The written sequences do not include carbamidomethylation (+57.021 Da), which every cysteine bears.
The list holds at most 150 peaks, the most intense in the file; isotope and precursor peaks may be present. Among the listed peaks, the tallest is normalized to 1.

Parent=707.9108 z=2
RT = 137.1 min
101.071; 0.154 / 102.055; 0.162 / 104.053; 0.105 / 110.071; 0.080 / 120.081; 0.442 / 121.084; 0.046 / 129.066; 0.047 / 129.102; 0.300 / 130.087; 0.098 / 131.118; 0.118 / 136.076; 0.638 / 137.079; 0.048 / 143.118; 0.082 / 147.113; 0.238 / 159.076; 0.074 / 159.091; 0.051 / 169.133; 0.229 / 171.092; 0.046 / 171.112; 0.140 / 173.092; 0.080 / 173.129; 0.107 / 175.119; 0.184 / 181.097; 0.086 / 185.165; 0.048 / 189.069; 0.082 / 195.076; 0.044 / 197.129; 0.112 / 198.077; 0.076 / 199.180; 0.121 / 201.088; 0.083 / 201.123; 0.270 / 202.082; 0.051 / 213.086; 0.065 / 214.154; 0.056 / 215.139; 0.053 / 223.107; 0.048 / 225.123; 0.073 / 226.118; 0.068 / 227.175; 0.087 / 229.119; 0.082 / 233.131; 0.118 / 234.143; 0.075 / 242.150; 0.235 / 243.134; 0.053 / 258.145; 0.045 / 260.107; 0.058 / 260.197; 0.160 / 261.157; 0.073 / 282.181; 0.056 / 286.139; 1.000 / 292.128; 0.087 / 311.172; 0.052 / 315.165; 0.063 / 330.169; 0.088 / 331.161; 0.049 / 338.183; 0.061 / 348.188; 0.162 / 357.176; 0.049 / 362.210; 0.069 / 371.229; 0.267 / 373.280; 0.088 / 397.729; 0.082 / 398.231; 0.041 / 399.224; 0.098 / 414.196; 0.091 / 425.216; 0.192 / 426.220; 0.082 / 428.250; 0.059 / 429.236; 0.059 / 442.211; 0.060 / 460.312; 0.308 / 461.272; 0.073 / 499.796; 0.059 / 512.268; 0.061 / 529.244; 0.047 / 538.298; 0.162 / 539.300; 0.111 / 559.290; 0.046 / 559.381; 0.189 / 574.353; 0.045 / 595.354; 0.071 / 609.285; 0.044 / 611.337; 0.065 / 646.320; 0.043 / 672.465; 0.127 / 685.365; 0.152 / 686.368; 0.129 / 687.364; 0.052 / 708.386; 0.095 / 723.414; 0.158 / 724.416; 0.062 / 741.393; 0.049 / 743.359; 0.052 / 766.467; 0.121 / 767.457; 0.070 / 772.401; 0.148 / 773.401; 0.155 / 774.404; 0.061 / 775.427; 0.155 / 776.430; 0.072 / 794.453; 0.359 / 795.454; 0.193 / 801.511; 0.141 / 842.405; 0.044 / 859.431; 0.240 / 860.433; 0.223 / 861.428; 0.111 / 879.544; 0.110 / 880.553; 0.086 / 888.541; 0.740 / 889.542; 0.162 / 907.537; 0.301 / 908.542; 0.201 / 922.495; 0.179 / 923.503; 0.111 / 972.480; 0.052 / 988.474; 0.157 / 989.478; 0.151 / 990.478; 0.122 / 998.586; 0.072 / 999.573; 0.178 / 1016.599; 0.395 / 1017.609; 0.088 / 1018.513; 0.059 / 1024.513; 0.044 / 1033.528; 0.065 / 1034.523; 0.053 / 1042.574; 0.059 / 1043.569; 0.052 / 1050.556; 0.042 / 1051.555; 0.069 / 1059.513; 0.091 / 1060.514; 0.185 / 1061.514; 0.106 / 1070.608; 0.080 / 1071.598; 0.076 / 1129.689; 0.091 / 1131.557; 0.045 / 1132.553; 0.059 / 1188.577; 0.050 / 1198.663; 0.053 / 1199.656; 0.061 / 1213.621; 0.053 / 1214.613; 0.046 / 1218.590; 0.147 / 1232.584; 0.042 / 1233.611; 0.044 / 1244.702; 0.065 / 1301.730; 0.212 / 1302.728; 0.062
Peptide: IGDLQSQ[Deamidated]IVSLLK
Posterior probability: 0.99
Other possibilities: none in contention
Molecular formula: C63H111N15O21
Monoisotopic mass: 1413.8079 Da
Matched intensity: 32%
Source protein: Collagen alpha-3(VI) chain (Col6a3, E9PWQ3)
Position in protein: 1001-1013
Taxon: Mus musculus
Observed mass: 1413.807 Da
Order not shown by the fragments: none
What each peak is:
b3 286.14
y8 888.54
y9 1016.60
y4 460.31
y1-H2O 129.10
a4 371.23
y1 147.11
y12 1301.73
y5 559.38
y9-NH3 999.57
y8 iso1 889.54
y2 260.20
immonium Q 101.07
y7 801.51
b2 171.11
y6 672.47
b4 399.22
y1-NH3 130.09
int. GDLQ 414.20
y10 1129.69
y9 iso1 1017.61
y3 373.28
a2 143.12
y9-H2O 998.59
y11 1244.70
y12 iso1 1302.73
y9-H2O 2+ 499.80
int. SQ[Deamidated]IV 429.24
b7 743.36
int. DLQ 357.18
a3 258.15

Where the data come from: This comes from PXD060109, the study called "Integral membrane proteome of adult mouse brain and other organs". The sample originates from Mus musculus. Experimental condition: genotype: wild type; material: bladder; extract: integral membrane fraction (carbonate-extracted); time: adult. Digest: trypsin.